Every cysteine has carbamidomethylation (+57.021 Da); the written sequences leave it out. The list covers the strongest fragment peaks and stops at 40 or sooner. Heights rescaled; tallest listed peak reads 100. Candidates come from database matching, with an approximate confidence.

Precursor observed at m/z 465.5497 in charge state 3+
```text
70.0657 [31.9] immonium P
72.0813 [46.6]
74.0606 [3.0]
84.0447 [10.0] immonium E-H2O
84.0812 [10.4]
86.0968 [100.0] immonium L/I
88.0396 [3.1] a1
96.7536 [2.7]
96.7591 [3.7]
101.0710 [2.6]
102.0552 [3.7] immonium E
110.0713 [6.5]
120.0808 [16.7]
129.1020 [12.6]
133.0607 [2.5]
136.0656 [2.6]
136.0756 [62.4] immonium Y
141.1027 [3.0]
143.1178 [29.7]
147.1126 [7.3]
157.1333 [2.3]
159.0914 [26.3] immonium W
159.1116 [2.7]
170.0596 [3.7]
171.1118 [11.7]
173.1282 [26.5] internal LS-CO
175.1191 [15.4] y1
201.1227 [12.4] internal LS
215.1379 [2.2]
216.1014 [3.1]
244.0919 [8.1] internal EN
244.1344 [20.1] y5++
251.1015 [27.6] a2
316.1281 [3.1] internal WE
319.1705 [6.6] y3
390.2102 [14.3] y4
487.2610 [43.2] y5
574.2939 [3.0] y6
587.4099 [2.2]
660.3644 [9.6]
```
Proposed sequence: DYWENLSPASGR
How sure: strong, 90%
Next best: none
Modified residues: none
Precursor error: +0.7 ppm
Share of listed intensity explained: 69%
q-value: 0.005
Protein: Hcy-binding domain-containing protein (TRIADDRAFT_63716, B3RR62)
Protein positions: 390-401
Stretches of unproven order: D1-L6, S10-G11

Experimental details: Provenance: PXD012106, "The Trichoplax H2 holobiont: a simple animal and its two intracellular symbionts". The sample originates from Trichoplax sp. H2. Conditions of this sample: material: whole animals. Digestion of the proteins employed trypsin. Instrument: Q Exactive, HCD.